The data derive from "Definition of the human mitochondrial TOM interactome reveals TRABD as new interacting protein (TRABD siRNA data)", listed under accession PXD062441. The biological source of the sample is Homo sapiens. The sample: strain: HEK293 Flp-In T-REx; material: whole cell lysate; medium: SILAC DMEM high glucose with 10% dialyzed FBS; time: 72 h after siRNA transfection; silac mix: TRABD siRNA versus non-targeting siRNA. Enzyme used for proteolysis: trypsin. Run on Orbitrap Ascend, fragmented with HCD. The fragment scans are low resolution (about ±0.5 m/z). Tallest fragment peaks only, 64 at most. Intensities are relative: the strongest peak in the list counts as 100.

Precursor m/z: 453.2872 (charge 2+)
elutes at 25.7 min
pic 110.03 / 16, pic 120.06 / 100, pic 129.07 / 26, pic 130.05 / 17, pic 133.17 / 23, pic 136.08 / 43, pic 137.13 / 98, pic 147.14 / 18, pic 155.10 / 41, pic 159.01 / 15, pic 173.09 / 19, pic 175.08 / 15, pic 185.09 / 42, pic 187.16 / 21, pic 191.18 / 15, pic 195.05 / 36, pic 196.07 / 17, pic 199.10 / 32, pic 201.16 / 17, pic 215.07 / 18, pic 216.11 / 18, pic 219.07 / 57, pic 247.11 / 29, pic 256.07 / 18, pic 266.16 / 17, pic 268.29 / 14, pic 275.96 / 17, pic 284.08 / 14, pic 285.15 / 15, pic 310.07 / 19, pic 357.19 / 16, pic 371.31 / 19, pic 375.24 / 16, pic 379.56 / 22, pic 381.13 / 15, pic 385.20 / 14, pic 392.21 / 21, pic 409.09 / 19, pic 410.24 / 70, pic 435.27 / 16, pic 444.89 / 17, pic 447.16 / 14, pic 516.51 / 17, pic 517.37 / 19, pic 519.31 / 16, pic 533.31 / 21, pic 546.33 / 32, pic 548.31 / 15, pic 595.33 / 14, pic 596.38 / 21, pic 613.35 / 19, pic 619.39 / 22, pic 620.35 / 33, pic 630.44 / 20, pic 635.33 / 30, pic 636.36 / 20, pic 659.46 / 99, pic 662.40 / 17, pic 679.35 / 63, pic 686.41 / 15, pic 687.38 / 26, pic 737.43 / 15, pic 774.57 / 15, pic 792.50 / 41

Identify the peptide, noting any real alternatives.
FVLK[+8.0142]PQR[+10.0083] (confident)

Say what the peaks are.
185.09: y(1), 219.07: a(2), 247.11: b(2), 392.21: y(3)-H2O, 410.24: y(3), 546.33: y(4), 659.46: y(5)